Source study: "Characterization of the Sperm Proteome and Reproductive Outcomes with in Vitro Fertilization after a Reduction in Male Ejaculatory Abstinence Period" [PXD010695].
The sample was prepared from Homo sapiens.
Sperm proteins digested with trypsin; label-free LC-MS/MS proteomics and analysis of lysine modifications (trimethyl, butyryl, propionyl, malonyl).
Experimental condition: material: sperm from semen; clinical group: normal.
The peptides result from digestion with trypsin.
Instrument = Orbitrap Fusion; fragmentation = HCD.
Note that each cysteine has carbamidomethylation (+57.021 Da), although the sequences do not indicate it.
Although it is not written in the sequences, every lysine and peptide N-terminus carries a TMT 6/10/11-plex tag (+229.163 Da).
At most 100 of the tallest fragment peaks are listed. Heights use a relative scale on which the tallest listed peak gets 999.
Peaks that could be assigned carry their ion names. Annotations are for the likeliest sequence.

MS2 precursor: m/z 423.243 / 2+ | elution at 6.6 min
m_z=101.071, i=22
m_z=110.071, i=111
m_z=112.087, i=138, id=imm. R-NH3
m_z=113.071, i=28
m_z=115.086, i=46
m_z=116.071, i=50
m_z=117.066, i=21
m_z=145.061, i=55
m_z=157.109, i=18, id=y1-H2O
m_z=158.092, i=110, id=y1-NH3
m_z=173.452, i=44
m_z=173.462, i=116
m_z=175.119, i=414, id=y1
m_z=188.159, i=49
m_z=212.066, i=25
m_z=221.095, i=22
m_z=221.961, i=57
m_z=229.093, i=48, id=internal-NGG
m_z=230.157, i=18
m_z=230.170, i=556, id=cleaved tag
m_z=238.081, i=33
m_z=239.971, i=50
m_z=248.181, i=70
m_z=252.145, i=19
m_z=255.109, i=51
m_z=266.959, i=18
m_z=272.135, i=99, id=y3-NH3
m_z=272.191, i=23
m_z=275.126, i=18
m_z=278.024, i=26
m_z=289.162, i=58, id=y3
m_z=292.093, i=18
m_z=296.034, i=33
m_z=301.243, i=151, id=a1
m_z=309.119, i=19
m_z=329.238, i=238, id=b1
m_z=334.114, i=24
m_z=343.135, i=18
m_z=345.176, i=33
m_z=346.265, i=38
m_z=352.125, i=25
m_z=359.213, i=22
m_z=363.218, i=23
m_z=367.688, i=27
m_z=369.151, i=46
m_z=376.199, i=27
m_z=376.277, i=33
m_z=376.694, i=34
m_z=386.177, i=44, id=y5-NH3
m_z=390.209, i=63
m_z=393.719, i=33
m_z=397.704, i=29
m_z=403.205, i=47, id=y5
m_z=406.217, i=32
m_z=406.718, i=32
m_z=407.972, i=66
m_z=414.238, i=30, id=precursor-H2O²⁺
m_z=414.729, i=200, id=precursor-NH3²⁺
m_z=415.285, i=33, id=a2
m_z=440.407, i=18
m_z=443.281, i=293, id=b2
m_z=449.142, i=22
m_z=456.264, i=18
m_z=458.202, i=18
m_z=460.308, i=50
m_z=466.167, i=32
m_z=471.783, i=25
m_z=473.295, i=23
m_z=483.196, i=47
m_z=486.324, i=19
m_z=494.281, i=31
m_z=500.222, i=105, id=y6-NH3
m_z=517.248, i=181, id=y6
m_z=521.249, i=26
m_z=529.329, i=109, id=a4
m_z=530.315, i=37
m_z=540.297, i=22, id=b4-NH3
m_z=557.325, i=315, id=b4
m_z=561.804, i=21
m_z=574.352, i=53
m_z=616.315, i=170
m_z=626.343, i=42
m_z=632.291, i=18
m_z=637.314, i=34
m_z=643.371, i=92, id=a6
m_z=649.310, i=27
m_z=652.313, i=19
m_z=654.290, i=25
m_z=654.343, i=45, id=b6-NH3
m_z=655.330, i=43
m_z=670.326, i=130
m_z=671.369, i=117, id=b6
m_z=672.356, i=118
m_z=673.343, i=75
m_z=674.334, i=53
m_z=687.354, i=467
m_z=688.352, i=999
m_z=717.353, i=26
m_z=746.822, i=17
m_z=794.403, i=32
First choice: VNGGGGR [medium]